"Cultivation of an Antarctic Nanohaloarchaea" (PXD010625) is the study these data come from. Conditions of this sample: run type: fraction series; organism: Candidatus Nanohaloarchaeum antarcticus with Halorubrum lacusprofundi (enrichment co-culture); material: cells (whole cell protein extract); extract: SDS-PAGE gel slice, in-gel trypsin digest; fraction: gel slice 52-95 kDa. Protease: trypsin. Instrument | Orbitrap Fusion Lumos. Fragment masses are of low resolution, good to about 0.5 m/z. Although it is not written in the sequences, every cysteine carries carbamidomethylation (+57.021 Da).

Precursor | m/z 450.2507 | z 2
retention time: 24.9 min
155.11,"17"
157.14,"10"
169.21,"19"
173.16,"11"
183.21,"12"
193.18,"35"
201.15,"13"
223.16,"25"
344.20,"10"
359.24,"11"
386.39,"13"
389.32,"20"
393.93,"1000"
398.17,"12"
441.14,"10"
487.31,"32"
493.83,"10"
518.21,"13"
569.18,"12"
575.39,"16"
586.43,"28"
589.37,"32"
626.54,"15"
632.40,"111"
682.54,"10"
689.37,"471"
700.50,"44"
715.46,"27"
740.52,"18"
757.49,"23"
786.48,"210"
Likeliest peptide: IPGGGELTR
Confidence: 99%
Other contenders: none in contention
Theoretical neutral mass: 898.4872 Da; Mass error: -0.4 ppm; Cleavages seen: 4 of 8; Measured neutral mass: 898.487 Da
Annotation:
  193.18 b2-H2O
  389.32 y3
  393.93 y8²⁺
  632.40 y6
  689.37 y7
  786.48 y8